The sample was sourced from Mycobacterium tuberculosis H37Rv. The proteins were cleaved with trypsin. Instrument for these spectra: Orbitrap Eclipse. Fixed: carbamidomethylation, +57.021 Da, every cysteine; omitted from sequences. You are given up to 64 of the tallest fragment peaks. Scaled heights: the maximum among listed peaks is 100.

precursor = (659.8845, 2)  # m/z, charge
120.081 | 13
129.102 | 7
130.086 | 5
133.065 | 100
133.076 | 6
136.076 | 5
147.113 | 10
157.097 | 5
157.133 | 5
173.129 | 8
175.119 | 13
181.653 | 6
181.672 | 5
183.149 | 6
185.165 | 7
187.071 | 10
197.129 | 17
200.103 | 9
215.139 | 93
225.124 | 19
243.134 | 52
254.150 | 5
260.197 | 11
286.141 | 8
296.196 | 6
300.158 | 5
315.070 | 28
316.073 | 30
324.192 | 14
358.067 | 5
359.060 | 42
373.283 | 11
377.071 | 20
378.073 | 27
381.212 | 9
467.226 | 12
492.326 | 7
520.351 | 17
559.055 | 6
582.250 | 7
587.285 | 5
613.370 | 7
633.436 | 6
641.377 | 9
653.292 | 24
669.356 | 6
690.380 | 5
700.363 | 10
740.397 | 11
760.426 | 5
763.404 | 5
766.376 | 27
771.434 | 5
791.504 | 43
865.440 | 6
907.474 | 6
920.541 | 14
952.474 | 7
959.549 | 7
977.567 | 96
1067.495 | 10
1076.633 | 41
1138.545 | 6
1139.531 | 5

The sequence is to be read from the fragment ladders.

The precursor ion (m/z 659.8845, charge 2+) has a neutral mass of 1317.754 Da.

For the y series, read from the C-terminus and start from water plus a proton (19.018):
y1 147.113: +128.095 = K
y2 260.197: +113.084 = L/I
y3 373.283: +113.086 = L/I
y4 520.351: +147.068 = F
y5 633.436: +113.085 = L/I
y7 791.504: +158.068 = a gap consistent with A + S, or G + T
y8 920.541: +129.037 = E
y9 977.567: +57.026 = G
y10 1076.633: +99.066 = V
Whole peptide (MH+) minus the last y ion: 242.13 = a gap consistent with E + L/I, or K + N

So far the sequence reads (242.13 Da)VGE(158.068 Da)LFLLK, with masses in place of the unread parts. I and L are not distinguished.

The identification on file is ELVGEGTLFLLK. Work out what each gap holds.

242.13: EL, 242.127 by calculation
158.068: GT, 158.069 by calculation
Peptide mass: 1317.754 Da (calculated).

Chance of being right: 0.99
Matched peaks: immonium F = 120.081 | y1-H2O = 129.102 | y1-NH3 = 130.086 | y1 = 147.113 | VG internal = 157.097 | GE internal = 187.071 | a2 = 215.139 | b2-H2O = 225.124 | b2 = 243.134 | y2 = 260.197 | VGE internal = 286.141 | b3-H2O = 324.192 | y3 = 373.283 | b4-H2O = 381.212 | y4 = 520.351 | y5 = 633.436 | y7 = 791.504 | y8 = 920.541 | y9-H2O = 959.549 | y9 = 977.567 | y10 = 1076.633